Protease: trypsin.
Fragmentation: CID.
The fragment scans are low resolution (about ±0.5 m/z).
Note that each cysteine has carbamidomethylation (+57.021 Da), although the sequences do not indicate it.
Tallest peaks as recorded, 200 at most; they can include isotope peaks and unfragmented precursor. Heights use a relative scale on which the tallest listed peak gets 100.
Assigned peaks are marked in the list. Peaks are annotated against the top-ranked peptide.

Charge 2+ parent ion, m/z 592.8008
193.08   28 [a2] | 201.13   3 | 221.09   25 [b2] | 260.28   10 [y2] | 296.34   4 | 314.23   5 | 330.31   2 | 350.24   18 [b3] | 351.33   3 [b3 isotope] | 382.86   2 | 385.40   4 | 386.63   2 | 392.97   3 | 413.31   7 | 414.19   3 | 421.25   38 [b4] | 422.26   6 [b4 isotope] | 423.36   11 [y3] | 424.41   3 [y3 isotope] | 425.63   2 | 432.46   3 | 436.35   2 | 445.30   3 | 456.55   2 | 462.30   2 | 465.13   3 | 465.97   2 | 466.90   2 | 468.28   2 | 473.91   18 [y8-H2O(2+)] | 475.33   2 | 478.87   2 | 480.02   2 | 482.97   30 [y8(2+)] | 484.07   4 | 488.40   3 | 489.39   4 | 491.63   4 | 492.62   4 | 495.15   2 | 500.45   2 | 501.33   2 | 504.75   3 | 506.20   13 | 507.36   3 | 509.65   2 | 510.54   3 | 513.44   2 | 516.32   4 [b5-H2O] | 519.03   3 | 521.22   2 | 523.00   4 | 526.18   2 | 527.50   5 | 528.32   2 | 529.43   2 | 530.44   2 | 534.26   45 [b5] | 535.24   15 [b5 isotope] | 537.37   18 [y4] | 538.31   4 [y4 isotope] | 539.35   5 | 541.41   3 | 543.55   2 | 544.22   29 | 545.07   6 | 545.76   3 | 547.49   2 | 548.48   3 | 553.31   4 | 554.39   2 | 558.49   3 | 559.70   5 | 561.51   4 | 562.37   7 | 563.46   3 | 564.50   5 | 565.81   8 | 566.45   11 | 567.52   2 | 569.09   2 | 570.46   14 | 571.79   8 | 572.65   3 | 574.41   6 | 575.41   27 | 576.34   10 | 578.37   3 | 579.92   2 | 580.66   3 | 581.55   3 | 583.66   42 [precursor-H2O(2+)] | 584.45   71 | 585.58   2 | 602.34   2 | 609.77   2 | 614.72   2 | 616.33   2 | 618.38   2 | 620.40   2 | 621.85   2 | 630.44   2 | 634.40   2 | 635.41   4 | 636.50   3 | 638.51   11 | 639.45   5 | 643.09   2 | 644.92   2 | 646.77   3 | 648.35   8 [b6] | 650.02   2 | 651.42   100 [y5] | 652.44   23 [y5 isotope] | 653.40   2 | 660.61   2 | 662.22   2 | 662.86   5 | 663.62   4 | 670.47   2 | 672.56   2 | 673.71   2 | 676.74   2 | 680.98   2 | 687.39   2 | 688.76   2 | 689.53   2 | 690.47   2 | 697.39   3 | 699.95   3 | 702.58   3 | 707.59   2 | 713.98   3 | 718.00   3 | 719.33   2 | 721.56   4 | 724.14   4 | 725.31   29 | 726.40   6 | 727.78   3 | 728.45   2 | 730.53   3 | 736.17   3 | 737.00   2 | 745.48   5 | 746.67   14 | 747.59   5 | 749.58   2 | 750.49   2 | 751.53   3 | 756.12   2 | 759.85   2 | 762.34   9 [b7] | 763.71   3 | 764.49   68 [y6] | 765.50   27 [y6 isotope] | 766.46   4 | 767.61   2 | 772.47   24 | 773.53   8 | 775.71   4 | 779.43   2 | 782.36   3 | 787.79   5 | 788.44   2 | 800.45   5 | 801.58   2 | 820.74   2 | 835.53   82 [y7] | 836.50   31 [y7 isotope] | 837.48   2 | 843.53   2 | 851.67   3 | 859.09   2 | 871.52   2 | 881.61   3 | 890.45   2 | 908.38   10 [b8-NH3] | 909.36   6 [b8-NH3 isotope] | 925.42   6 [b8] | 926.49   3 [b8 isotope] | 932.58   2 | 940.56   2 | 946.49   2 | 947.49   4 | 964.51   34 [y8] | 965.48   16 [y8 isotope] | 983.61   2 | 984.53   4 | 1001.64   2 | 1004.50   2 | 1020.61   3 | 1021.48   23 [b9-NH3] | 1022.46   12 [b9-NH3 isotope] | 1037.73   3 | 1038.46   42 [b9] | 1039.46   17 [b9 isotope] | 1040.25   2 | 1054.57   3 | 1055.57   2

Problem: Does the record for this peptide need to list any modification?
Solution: Nope.

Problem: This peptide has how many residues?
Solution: Residues: 10.

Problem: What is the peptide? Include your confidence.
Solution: GYEAINNYIK (99%)

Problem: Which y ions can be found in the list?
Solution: y2, y3, y4, y5, y6, y7 and y8.